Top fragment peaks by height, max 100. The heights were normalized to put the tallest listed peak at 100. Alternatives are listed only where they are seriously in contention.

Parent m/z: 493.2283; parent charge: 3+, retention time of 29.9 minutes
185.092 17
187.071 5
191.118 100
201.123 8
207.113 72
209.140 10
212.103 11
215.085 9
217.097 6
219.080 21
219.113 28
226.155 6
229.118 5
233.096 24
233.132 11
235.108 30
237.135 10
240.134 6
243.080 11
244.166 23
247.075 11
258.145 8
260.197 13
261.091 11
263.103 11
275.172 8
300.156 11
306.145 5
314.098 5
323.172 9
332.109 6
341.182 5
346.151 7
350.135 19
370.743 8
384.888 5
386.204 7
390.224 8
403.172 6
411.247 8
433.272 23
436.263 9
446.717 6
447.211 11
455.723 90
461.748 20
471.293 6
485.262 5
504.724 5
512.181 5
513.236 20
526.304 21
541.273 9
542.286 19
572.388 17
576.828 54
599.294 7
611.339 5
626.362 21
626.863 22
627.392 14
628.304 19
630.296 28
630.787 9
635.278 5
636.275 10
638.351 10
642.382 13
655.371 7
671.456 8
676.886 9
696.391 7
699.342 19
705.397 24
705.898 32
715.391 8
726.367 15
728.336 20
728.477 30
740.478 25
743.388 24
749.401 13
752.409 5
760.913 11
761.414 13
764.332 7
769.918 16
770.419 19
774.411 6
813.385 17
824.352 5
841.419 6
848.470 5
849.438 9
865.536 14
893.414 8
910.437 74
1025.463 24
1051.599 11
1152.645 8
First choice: AFSFDPNASHEQK
Certainty: 99%
Mods: none
Calculated monoisotopic mass: 1476.6634 Da
Bonds covered: 9 of 12
Taxon: Chaetomium thermophilum
Cleavage: one end was not made by the enzyme
Residues whose order the peaks leave open: A1-F2, H10-E11, Q12-K13
Ion assignments: 191.118 a2; 219.113 b2; 258.145 y2-NH3; 275.172 y2; 306.145 b3; 350.135 int SFD; 386.204 y3-H2O; 446.717 y8-H2O++; 447.211 y8-NH3++; 455.723 y8++; 504.724 y9-NH3++; 513.236 y9++; 541.273 y4; 628.304 y5; 636.275 int PNASHE; 699.342 y6; 813.385 y7; 893.414 y8-NH3; 910.437 y8; 1025.463 y9

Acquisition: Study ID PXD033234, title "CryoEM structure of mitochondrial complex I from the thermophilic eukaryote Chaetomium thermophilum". The sample analysed here came from Thermochaetoides thermophila. Sample conditions: material: purified mitochondrial complex I. Digestion enzyme: trypsin. Acquisition: HCD on Orbitrap Fusion Lumos.